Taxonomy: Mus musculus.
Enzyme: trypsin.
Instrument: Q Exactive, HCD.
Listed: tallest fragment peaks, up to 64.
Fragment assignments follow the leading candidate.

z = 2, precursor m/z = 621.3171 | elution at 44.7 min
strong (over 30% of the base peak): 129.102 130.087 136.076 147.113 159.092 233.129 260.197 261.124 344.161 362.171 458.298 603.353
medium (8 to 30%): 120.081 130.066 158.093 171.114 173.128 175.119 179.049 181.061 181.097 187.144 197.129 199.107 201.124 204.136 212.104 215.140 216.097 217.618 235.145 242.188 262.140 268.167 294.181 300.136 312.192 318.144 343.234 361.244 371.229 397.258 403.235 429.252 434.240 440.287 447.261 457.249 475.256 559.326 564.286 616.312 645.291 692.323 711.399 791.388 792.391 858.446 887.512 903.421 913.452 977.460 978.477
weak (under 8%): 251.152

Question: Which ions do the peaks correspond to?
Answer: y1 +K = 147.113, y2 +L = 260.197, y3 +H = 397.258, y5 +WQ = 711.399, y7 +SD = 913.452, b2 +SQ = 216.097, y1-H2O = 129.102, y1-NH3 = 130.087, y2-H2O = 242.188, W immonium = 159.092

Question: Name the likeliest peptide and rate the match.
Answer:
1. SQLSDWQHLK	99%

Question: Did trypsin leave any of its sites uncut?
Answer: No, none.

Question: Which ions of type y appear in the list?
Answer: y1, y2, y3, y5 and y7.